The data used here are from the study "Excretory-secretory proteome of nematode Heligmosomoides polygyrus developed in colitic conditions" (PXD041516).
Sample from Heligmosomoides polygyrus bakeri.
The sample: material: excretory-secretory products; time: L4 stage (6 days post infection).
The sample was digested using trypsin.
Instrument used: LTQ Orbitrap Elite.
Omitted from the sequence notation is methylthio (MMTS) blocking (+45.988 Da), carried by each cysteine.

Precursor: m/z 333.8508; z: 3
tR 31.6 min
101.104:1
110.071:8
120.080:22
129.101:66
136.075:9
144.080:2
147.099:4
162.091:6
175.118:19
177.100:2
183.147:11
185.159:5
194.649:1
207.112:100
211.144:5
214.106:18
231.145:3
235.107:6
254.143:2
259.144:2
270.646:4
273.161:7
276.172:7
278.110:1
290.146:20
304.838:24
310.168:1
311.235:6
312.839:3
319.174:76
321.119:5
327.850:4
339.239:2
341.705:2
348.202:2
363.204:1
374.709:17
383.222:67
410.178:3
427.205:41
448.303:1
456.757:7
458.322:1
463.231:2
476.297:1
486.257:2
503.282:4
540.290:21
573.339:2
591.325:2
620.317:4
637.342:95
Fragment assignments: y1 +R = 175.118, y2 +D = 290.146, y3 +H = 427.205, y3++ = 214.106, y4 +L = 540.290, y4++ = 270.646, y5 +P = 637.342, y5++ = 319.174, y6++ +K = 383.222, y7++ +F = 456.757, y7+++ = 304.838, b2 +SF = 235.107, b3 +K = 363.204, b5 +PL = 573.339, y3-NH3 = 410.178, y5-NH3 = 620.317, y5-H2O++ = 310.168, y6-NH3++ = 374.709, a2 = 207.112, p-H2O+++ = 327.850, int(PL) = 211.144, int(FK) = 276.172, int(KPL) = 339.239, int(PLH) = 348.202, int(PLHD) = 463.231, int(KPLH) = 476.297, imm H = 110.071, imm F = 120.080
Peptide: SFKPLHDR, confident, 99%
Modified residues: none | Theoretical neutral mass: 998.5298 Da | Intensity explained: 80% | Backbone bonds with an ion: 7 of 7 | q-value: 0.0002 | Source protein: 10 kDa heat shock protein, mitochondrial (HPBE_LOCUS7352, A0A183FJW3) | Observed mass: 998.531 Da | Residues the ladder does not order: none